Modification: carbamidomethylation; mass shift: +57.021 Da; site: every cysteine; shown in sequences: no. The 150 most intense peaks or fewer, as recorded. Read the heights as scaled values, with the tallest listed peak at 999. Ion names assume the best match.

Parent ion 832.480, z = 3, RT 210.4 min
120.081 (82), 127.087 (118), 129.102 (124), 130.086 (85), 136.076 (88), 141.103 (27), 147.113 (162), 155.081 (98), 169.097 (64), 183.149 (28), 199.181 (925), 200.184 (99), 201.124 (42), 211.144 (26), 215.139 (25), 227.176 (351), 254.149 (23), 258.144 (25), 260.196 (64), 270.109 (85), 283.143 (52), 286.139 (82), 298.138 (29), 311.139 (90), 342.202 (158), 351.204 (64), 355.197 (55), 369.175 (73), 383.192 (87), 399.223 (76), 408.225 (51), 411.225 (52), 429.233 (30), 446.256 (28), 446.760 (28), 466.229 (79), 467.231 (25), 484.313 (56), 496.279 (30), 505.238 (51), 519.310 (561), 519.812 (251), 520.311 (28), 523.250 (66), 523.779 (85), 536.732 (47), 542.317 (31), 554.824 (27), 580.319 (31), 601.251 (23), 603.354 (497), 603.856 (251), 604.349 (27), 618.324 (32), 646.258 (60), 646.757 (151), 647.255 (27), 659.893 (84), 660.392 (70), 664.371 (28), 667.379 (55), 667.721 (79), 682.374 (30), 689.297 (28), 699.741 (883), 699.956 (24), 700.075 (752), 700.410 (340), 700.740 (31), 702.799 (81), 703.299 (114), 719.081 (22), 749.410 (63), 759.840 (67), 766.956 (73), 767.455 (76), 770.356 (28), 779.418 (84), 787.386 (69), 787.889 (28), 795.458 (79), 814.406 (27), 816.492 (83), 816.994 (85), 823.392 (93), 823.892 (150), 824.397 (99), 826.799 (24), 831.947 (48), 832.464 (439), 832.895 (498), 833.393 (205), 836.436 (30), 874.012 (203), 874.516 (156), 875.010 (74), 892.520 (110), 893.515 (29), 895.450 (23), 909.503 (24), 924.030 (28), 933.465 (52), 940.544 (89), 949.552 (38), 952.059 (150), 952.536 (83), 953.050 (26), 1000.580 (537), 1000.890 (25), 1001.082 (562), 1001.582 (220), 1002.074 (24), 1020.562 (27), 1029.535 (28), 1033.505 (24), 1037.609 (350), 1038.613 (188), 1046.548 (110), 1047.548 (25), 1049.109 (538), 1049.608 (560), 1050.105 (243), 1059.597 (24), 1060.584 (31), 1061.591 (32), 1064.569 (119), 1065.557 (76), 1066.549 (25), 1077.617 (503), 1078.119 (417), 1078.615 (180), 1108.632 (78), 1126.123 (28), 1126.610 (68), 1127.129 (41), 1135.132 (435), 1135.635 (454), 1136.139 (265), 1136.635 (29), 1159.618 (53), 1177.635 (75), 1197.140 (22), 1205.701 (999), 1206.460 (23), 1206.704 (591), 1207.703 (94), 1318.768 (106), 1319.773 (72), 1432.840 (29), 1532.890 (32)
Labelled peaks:
  147.113 y1
  940.544 y8
  1037.609 y9
  519.310 y9 2+
  1108.632 y10
  554.824 y10 2+
  1205.701 y11
  603.354 y11 2+
  1318.768 y12
  659.893 y12 2+
  1532.890 y14
  766.956 y14 2+
  816.492 y15 2+
  874.012 y16 2+
  952.059 y18 2+
  1000.580 y19 2+
  1049.109 y20 2+
  1077.617 y21 2+
  1135.132 y22 2+
  227.176 b2
  342.202 b3
  399.223 b4
  496.279 b5
  749.410 b8
  1064.569 b11
  1177.635 b12
  129.102 y1-H2O
  130.086 y1-NH3
  258.144 y2-H2O
  1126.123 y22-H2O 2+
  1126.610 y22-NH3 2+
  1046.548 b11-H2O
  1159.618 b12-H2O
  199.181 a2
  127.087 internal-GP-CO
  141.103 internal-PA-CO
  155.081 internal-GP
  169.097 internal-PA
  183.149 internal-LP-CO
  201.124 internal-VT
  211.144 internal-LP
  215.139 internal-TL
  254.149 internal-PGV
  270.109 internal-DGP
  286.139 internal-LDG
  351.204 internal-PPGV
  369.175 internal-PGVD
  383.192 internal-LDGP
  429.233 internal-DVTL
  466.229 internal-PPGVD
  200.184 a2 isotope
  467.231 internal-PPGVD isotope
  519.812 y9 2+ isotope
  520.311 y9 2+ 2nd isotope
  603.856 y11 2+ isotope
  660.392 y12 2+ isotope
  767.455 y14 2+ isotope
  816.994 y15 2+ isotope
  874.516 y16 2+ isotope
  1001.082 y19 2+ isotope
  1001.582 y19 2+ 2nd isotope
  1002.074 y19 2+ 3rd isotope
  1038.613 y9 isotope
  1047.548 b11-H2O isotope
  1049.608 y20 2+ isotope
  1050.105 y20 2+ 2nd isotope
  1078.119 y21 2+ isotope
  1078.615 y21 2+ 2nd isotope
  1135.635 y22 2+ isotope
  1136.139 y22 2+ 2nd isotope
  1136.635 y22 2+ 3rd isotope
  1206.704 y11 isotope
  1207.703 y11 2nd isotope
  1319.773 y12 isotope
What it could be:
1) LLDGPPGVDVTLLPAPPARLQVEK, 99%
Modified residues: none; Calculated mass: 2494.4159 Da; Share of listed intensity explained: 67%; Bond coverage: 15 of 23; Source protein: Transforming acidic coiled-coil-containing protein 2 (TACC2, O95359); Location: 1451-1474; Observed mass: 2494.418 Da; Order not shown by the fragments: G7-V8, P17-E23

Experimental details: organism=Homo sapiens. Recorded for this sample: material: colorectal tissue, microdissected cells (FFPE); clinical group: cancer. The protease used was trypsin. The experiment used HCD for fragmentation.